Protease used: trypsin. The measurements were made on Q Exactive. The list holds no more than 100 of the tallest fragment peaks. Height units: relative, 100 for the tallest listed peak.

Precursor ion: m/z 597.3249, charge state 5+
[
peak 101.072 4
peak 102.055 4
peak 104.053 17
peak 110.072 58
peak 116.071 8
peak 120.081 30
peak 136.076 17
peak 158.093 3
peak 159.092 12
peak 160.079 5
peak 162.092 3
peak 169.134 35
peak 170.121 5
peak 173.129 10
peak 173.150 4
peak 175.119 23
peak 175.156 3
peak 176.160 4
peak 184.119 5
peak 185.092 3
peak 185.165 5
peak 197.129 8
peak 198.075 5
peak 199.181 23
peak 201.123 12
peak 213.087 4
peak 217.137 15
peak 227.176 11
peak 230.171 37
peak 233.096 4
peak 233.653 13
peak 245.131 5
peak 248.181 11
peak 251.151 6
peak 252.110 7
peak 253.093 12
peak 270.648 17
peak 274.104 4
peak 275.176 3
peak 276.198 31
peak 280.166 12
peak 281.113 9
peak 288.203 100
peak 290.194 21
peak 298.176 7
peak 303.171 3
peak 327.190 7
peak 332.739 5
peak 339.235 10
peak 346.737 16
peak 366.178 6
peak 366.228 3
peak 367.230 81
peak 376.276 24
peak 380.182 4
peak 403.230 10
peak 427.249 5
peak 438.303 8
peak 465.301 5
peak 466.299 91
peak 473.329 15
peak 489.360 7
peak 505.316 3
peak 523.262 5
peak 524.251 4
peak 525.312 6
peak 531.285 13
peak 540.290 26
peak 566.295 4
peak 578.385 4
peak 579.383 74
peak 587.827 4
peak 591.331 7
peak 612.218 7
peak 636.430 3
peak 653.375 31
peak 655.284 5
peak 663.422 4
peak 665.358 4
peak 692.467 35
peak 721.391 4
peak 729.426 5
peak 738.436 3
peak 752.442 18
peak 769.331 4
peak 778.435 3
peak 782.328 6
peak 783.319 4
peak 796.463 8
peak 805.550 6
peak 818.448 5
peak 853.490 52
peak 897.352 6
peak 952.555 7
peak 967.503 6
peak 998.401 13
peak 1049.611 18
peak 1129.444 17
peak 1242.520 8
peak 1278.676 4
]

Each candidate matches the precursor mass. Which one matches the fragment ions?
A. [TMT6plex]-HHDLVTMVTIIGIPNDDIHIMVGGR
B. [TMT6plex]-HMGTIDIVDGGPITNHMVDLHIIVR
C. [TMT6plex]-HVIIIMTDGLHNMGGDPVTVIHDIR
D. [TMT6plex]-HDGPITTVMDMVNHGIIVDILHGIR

Chosen: C ([TMT6plex]-HVIIIMTDGLHNMGGDPVTVIHDIR). Compare the matched b and y ions: 3 for A, 4 for B, 24 for C and 4 for D.

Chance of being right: 99%
Identified fragments:
y1+: 175.119
y2+: 288.203
y3+: 403.230
y4+: 540.290
y4++: 270.648
y5+: 653.375
y5++: 327.190
y6+: 752.442
y7+: 853.490
y7++: 427.249
y8+: 952.555
y9+: 1049.611
y9++: 525.312
y12+: 1278.676
b1+: 367.230
b1++: 184.119
b2+: 466.299
b2++: 233.653
b3+: 579.383
b3++: 290.194
b4+: 692.467
b4++: 346.737
b5+: 805.550
b16++: 967.503
y1-NH3+: 158.093
y4-NH3+: 523.262
b12-H2O++: 778.435
a1+: 339.235
a2+: 438.303
internal PV-CO: 169.134
internal VT-CO: 173.129
internal DP-CO: 185.092
internal PV: 197.129
internal II-CO: 199.181
internal VT: 201.123
internal DP: 213.087
internal IM-CO: 217.137
internal II: 227.176
internal MT: 233.096
internal IM: 245.131
internal LH: 251.151
internal HN: 252.110
internal HD: 253.093
internal TDG: 274.104
internal PVT-H2O: 280.166
internal PVT: 298.176
internal IHD: 366.178
M immonium: 104.053
H immonium: 110.072
cleaved tag: 230.171